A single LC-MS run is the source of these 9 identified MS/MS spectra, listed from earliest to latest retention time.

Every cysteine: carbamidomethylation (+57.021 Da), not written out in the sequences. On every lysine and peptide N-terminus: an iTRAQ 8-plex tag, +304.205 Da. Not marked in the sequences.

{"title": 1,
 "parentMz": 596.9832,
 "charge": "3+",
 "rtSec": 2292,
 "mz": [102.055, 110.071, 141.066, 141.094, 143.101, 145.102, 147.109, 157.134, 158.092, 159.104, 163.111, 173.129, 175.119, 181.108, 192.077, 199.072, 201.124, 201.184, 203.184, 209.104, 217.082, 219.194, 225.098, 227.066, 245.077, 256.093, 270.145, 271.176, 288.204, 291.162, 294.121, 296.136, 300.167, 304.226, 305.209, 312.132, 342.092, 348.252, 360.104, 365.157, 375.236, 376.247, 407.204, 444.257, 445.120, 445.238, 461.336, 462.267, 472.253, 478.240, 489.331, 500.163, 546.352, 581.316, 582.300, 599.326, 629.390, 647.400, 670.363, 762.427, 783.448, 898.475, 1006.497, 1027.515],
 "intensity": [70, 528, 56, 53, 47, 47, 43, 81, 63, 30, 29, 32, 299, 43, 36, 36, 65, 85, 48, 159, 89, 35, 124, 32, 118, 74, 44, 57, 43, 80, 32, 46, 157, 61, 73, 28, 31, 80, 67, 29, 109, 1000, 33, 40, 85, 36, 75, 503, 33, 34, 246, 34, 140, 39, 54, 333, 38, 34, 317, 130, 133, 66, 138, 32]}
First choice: AIGTDEDLAHSSIR
Chance of being right: 0.99
Mods: only the fixed ones | Elemental formula: C68[13C]7H125N22[15N]O27 | Bonds covered: 13 of 13 | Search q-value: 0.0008 | Order not fixed by the main ion series: none
Marked peaks: 102.055 (immonium E) | 110.071 (immonium H) | 158.092 (y1-NH3) | 173.129 (int(SI-CO)) | 175.119 (y1) | 181.108 (int(AH-CO)) | 199.072 (int(TD-H2O)) | 201.124 (int(SI)) | 209.104 (int(AH)) | 217.082 (int(TD)) | 225.098 (int(HS)) | 227.066 (int(DE-H2O)) | 245.077 (int(DE)) | 271.176 (y2-NH3) | 288.204 (y2) | 291.162 (y5-H2O 2+) | 294.121 (int(HSS-H2O)) | 296.136 (int(AHS)) | 300.167 (y5 2+) | 305.209 (intact tag) | 312.132 (int(HSS)) | 342.092 (int(DED-H2O)) | 348.252 (a1) | 360.104 (int(DED)) | 375.236 (y3) | 376.247 (b1) | 444.257 (y4-H2O) | 445.238 (y4-NH3) | 461.336 (a2) | 462.267 (y4) | 489.331 (b2) | 546.352 (b3) | 581.316 (y5-H2O) | 582.300 (y5-NH3) | 599.326 (y5) | 629.390 (b4-H2O) | 647.400 (b4) | 670.363 (y6) | 762.427 (b5) | 783.448 (y7) | 898.475 (y8) | 1006.497 (b7) | 1027.515 (y9)

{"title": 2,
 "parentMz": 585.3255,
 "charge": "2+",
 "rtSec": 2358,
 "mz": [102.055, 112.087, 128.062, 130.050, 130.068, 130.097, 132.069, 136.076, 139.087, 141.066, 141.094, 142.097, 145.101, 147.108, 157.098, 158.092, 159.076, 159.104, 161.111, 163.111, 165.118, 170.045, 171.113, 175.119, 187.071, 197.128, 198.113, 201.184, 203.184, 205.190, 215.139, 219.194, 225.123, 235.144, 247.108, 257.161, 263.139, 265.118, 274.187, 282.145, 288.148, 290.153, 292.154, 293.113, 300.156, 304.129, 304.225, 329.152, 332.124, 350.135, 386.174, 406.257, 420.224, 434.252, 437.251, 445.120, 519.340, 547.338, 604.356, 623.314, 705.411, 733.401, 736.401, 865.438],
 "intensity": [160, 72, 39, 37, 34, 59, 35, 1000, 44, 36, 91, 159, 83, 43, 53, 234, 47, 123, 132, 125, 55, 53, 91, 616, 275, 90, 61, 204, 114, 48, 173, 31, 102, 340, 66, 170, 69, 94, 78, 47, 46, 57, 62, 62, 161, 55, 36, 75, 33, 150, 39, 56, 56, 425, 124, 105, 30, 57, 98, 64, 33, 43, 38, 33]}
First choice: EIGEYVR
Chance of being right: 0.99
Mods: only the fixed ones | Elemental formula: C45[13C]7H84N13[15N]O16 | Bonds covered: 6 of 6 | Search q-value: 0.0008 | Order not fixed by the main ion series: none
Marked peaks: 102.055 (immonium E) | 112.087 (immonium R-NH3) | 136.076 (immonium Y) | 158.092 (y1-NH3) | 159.076 (int(GE-CO)) | 171.113 (int(IG)) | 175.119 (y1) | 187.071 (int(GE)) | 235.144 (int(YV-CO)) | 257.161 (y2-NH3) | 263.139 (int(YV)) | 265.118 (int(EY-CO)) | 274.187 (y2) | 282.145 (int(IGE-H2O)) | 293.113 (int(EY)) | 300.156 (int(IGE)) | 332.124 (int(GEY-H2O)) | 350.135 (int(GEY)) | 406.257 (a1) | 420.224 (y3-NH3) | 434.252 (b1) | 437.251 (y3) | 519.340 (a2) | 547.338 (b2) | 604.356 (b3) | 623.314 (y5) | 705.411 (a4) | 733.401 (b4) | 736.401 (y6)

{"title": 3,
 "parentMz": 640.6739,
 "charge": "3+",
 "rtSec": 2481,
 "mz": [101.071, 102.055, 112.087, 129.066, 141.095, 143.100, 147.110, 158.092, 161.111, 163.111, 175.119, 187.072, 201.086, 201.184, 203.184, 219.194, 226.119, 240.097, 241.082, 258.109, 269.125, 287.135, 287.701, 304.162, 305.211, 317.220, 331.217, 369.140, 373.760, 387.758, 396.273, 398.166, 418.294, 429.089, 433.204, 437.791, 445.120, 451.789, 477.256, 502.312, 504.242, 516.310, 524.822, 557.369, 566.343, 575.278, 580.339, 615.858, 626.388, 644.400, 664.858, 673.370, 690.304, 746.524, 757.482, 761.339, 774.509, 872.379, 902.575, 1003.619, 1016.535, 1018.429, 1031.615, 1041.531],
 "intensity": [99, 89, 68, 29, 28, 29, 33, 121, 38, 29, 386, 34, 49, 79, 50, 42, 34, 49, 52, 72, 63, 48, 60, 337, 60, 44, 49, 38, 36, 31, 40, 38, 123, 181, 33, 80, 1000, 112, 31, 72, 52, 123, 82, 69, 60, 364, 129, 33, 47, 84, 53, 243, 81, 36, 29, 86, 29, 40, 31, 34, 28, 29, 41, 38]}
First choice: IRSLQEQADAAEER
Chance of being right: 0.99
Mods: only the fixed ones | Elemental formula: C72[13C]7H134N25[15N]O29 | Bonds covered: 13 of 13 | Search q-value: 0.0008 | Order not fixed by the main ion series: none
Marked peaks: 101.071 (immonium Q) | 102.055 (immonium E) | 112.087 (immonium R-NH3) | 158.092 (y1-NH3) | 175.119 (y1) | 187.072 (int(AD)) | 201.086 (int(AE)) | 240.097 (int(QE-H2O)) | 258.109 (int(QE)) | 287.135 (y2-NH3) | 287.701 (b2 2+) | 304.162 (y2) | 305.211 (intact tag) | 331.217 (b3 2+) | 387.758 (b4 2+) | 418.294 (b1) | 433.204 (y3) | 451.789 (b5 2+) | 504.242 (y4) | 516.310 (b6 2+) | 557.369 (b2-NH3) | 575.278 (y5) | 580.339 (b7 2+) | 615.858 (b8 2+) | 644.400 (b3-NH3) | 664.858 (b9-NH3 2+) | 673.370 (b9 2+) | 690.304 (y6) | 746.524 (a4) | 757.482 (b4-NH3) | 761.339 (y7) | 774.509 (b4) | 872.379 (y8-NH3) | 902.575 (b5) | 1003.619 (a6) | 1018.429 (y9) | 1031.615 (b6)

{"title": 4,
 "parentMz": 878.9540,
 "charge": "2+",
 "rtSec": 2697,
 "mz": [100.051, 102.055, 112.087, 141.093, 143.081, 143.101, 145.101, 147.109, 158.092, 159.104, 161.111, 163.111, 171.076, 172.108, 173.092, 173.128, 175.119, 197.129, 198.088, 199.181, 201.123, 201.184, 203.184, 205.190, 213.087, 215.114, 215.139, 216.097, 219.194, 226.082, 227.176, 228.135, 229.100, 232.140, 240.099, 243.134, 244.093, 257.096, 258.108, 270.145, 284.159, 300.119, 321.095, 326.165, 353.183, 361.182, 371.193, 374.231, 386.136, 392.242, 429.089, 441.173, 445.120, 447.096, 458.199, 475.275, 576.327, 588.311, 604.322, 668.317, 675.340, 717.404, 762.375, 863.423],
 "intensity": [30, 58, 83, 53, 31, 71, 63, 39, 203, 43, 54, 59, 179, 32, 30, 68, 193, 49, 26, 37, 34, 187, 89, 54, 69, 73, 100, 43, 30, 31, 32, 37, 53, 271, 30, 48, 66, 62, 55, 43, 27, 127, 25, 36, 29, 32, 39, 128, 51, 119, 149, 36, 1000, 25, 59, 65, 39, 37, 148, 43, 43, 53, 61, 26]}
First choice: SM[Oxidation]ELLTSSLNEGR
Chance of being right: 0.99
Mods: oxidation on M2 | Elemental formula: C65[13C]7H125N20[15N]O27S | Bonds covered: 9 of 12 | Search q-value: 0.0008 | Order not fixed by the main ion series: M2-E3, L9-N10
Marked peaks: 102.055 (immonium E) | 112.087 (immonium R-NH3) | 158.092 (y1-NH3) | 175.119 (y1) | 215.114 (y2-NH3) | 232.140 (y2) | 361.182 (y3) | 392.242 (b1) | 458.199 (y4-NH3) | 475.275 (b2-CH4SO) | 588.311 (y5) | 604.322 (b3-CH4SO) | 668.317 (b3) | 675.340 (y6) | 717.404 (b4-CH4SO) | 762.375 (y7) | 863.423 (y8)

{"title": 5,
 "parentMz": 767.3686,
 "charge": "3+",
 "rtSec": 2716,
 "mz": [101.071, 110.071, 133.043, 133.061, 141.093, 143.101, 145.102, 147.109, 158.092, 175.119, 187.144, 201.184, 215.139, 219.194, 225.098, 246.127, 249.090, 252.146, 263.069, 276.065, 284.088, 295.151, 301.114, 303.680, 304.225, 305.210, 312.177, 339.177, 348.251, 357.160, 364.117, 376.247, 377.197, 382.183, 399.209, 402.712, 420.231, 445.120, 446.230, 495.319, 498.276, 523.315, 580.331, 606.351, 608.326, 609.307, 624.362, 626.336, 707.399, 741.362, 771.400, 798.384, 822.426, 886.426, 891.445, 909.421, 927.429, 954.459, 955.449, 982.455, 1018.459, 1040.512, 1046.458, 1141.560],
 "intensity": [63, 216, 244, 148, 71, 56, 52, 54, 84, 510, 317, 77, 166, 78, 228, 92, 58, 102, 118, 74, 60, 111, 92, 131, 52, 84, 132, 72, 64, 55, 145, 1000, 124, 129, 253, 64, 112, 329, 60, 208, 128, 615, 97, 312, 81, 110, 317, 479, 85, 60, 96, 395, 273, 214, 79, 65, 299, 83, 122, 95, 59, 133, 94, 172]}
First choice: AFTM[Oxidation]DCITLEGDQVSHR
Chance of being right: 0.99
Mods: oxidation on M4 | Elemental formula: C89[13C]7H154N27[15N]O33S2 | Bonds covered: 16 of 16 | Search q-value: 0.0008 | Order not fixed by the main ion series: none
Marked peaks: 101.071 (immonium Q) | 110.071 (immonium H) | 133.043 (immonium C(cam)) | 158.092 (y1-NH3) | 175.119 (y1) | 187.144 (int(IT-CO)) | 215.139 (int(IT)) | 225.098 (int(SH)) | 249.090 (int(TM[Oxidation])) | 263.069 (int(M[Oxidation]D)) | 276.065 (int(DC)) | 295.151 (y2-NH3) | 301.114 (int(GDQ)) | 305.210 (intact tag) | 312.177 (y2) | 348.251 (a1) | 364.117 (int(TM[Oxidation]D)) | 376.247 (b1) | 382.183 (y3-NH3) | 399.209 (y3) | 495.319 (a2) | 498.276 (y4) | 523.315 (b2) | 606.351 (b3-H2O) | 608.326 (y5-H2O) | 609.307 (y5-NH3) | 624.362 (b3) | 626.336 (y5) | 707.399 (b4-CH4SO) | 741.362 (y6) | 771.400 (b4) | 798.384 (y7) | 822.426 (b5-CH4SO) | 886.426 (b5) | 909.421 (y8-H2O) | 927.429 (y8) | 982.455 (b6-CH4SO) | 1018.459 (a6) | 1040.512 (y9) | 1046.458 (b6) | 1141.560 (y10)

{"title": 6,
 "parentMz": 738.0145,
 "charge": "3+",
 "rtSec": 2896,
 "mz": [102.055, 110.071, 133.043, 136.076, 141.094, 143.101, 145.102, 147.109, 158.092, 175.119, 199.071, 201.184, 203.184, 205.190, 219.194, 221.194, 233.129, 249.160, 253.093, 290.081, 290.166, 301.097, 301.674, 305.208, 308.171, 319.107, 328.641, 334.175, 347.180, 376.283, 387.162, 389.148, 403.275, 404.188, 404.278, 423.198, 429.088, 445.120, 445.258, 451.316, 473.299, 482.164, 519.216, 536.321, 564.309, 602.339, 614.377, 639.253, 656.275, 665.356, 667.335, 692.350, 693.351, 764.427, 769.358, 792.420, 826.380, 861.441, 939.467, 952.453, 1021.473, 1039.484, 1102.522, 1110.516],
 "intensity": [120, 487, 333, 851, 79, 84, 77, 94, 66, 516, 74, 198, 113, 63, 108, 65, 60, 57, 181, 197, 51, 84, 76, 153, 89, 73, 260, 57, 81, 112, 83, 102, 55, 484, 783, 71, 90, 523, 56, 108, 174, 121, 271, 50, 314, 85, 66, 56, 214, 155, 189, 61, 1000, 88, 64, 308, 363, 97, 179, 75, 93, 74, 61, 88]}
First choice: VCEVCSAYLGLHDNDR
Chance of being right: 0.99
Mods: only the fixed ones | Elemental formula: C85[13C]7H146N27[15N]O31S2 | Bonds covered: 14 of 15 | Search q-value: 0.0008 | Order not fixed by the main ion series: N14-D15
Marked peaks: 102.055 (immonium E) | 110.071 (immonium H) | 133.043 (immonium C(cam)) | 136.076 (immonium Y) | 158.092 (y1-NH3) | 175.119 (y1) | 253.093 (int(HD)) | 290.081 (int(CE)) | 301.097 (int(CSA-H2O)) | 305.208 (intact tag) | 308.171 (int(GLH)) | 319.107 (int(CSA)) | 328.641 (y5 2+) | 334.175 (int(YLG)) | 376.283 (a1) | 387.162 (y3-NH3) | 389.148 (int(CEV)) | 404.188 (y3) | 404.278 (b1) | 423.198 (int(GLHD)) | 482.164 (int(CSAY)) | 519.216 (y4) | 536.321 (a2) | 564.309 (b2) | 639.253 (y5-NH3) | 656.275 (y5) | 665.356 (a3) | 693.351 (b3) | 764.427 (a4) | 769.358 (y6) | 792.420 (b4) | 826.380 (y7) | 939.467 (y8) | 952.453 (b5) | 1021.473 (b6-H2O) | 1039.484 (b6) | 1102.522 (y9) | 1110.516 (b7)

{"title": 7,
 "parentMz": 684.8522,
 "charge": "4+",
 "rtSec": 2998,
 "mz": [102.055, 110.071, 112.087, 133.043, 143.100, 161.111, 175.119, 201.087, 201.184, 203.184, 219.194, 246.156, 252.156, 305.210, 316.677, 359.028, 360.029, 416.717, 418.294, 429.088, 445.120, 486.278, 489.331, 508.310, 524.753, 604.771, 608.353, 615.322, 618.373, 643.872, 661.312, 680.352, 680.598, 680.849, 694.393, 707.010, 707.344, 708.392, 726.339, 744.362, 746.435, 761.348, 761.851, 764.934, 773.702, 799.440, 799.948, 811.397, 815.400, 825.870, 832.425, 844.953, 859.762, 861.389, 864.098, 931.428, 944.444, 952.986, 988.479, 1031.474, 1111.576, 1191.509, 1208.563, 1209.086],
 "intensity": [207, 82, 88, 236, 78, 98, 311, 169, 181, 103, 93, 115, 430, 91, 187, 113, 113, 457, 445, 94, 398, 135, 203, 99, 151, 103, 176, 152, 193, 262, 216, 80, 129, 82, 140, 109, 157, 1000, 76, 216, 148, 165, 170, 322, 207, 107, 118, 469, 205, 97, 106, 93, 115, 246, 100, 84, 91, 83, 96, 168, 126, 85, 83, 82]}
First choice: LAEQLRAEAELCSEAEETRAR
Chance of being right: 0.99
Mods: only the fixed ones | Elemental formula: C105[13C]7H190N35[15N]O41S | Bonds covered: 16 of 20 | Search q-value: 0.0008 | Order not fixed by the main ion series: L5-R6, S13-E14, A15-E16, T18-R19
Marked peaks: 102.055 (immonium E) | 112.087 (immonium R-NH3) | 133.043 (immonium C(cam)) | 175.119 (y1) | 201.087 (int(AE)) | 246.156 (y2) | 252.156 (y4 2+) | 305.210 (intact tag) | 316.677 (y5 2+) | 416.717 (y7 2+) | 418.294 (b1) | 486.278 (y4-NH3) | 489.331 (b2) | 508.310 (b6 2+) | 524.753 (y9 2+) | 604.771 (y10 2+) | 608.353 (b8 2+) | 615.322 (y5-NH3) | 618.373 (b3) | 643.872 (b9 2+) | 661.312 (y11 2+) | 680.352 (precursor-H2O 4+) | 680.598 (precursor-NH3 4+) | 680.849 (precursor-NH3 4+ isotope) | 707.010 (y18 3+) | 707.344 (y18 3+ isotope) | 708.392 (b10 2+) | 744.362 (y6-NH3) | 746.435 (b4) | 761.348 (y13 2+) | 761.851 (y13 2+ isotope) | 764.934 (b11 2+) | 773.702 (y20 3+) | 815.400 (y7-NH3) | 825.870 (y14 2+) | 832.425 (y7) | 844.953 (b12 2+) | 861.389 (y15 2+) | 944.444 (y8-NH3) | 952.986 (b14 2+) | 1031.474 (y9-NH3) | 1191.509 (y10-NH3)

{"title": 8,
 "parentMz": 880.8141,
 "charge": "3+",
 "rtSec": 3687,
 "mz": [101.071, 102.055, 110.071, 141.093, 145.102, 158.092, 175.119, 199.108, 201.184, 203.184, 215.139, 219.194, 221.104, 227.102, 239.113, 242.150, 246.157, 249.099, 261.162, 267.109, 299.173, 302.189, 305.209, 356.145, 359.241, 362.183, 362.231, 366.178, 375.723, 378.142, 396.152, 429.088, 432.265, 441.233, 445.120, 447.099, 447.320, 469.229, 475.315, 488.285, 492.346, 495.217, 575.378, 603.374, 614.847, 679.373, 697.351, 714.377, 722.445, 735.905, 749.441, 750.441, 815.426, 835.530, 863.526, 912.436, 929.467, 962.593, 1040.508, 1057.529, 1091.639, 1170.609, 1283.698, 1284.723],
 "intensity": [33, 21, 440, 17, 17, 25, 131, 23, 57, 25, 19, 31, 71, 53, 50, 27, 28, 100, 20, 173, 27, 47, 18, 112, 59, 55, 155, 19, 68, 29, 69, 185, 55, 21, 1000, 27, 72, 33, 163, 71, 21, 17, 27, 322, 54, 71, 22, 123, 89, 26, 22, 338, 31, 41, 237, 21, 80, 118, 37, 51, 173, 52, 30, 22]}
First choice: GIQFLVEHELLQNTPEEIAR
Chance of being right: 0.99
Mods: only the fixed ones | Elemental formula: C111[13C]7H190N31[15N]O36 | Bonds covered: 18 of 19 | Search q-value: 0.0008 | Order not fixed by the main ion series: P15-E16
Marked peaks: 101.071 (immonium Q) | 102.055 (immonium E) | 110.071 (immonium H) | 158.092 (y1-NH3) | 175.119 (y1) | 199.108 (int(TP)) | 227.102 (int(PE)) | 239.113 (int(EH-CO)) | 242.150 (int(IQ)) | 246.157 (y2) | 249.099 (int(EH-H2O)) | 261.162 (int(FL)) | 267.109 (int(EH)) | 305.209 (intact tag) | 356.145 (int(PEE)) | 359.241 (y3) | 362.231 (b1) | 366.178 (int(VEH)) | 378.142 (int(EHE-H2O)) | 396.152 (int(EHE)) | 447.320 (a2) | 469.229 (int(PEEI)) | 475.315 (b2) | 488.285 (y4) | 495.217 (int(VEHE)) | 575.378 (a3) | 603.374 (b3) | 614.847 (b8 2+) | 679.373 (b9 2+) | 697.351 (y6-NH3) | 714.377 (y6) | 722.445 (a4) | 735.905 (b10 2+) | 750.441 (b4) | 815.426 (y7) | 835.530 (a5) | 863.526 (b5) | 912.436 (y8-NH3) | 929.467 (y8) | 962.593 (b6) | 1040.508 (y9-NH3) | 1057.529 (y9) | 1091.639 (b7) | 1170.609 (y10) | 1283.698 (y11)

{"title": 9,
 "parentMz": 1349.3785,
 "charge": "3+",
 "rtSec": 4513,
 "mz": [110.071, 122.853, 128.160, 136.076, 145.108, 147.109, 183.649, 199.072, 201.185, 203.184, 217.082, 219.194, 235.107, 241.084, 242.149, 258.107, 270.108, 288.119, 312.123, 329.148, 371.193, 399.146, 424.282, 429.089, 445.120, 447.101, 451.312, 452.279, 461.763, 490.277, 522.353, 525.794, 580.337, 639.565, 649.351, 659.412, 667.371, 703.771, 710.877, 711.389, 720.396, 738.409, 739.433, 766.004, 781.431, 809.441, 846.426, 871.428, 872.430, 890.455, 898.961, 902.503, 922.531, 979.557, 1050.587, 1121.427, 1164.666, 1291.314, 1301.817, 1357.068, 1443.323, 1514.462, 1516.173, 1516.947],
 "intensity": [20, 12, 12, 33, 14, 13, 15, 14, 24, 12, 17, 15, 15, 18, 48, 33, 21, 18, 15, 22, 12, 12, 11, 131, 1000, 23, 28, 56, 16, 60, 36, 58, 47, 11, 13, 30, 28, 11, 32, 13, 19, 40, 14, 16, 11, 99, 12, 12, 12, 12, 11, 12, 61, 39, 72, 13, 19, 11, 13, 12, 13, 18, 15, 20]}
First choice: FQSAAIGALQEASEAYLVGLFEDTNLCAIHAK
Chance of being right: 0.90
Mods: only the fixed ones | Elemental formula: C167[13C]14H285N45[15N]2O55S | Bonds covered: 11 of 31 | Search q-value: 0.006 | Order not fixed by the main ion series: L9-I29
Marked peaks: 110.071 (immonium H) | 136.076 (immonium Y) | 242.149 (int(AIG)) | 270.108 (int(EAS-H2O)) | 288.119 (int(EAS)) | 329.148 (int(QEA)) | 371.193 (int(LQE)) | 424.282 (a1) | 451.312 (y1) | 452.279 (b1) | 522.353 (y2) | 580.337 (b2) | 649.351 (b3-H2O) | 659.412 (y3) | 667.371 (b3) | 720.396 (b4-H2O) | 738.409 (b4) | 809.441 (b5) | 922.531 (b6) | 979.557 (b7) | 1050.587 (b8)

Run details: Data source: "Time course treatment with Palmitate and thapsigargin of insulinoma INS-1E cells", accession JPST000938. Organism of origin: Rattus rattus. The sample: material: INS-1E insulinoma cells; strain: INS-1E. Enzyme used for proteolysis: trypsin. MS2 spectra: HCD, acquired on LTQ Orbitrap Velos.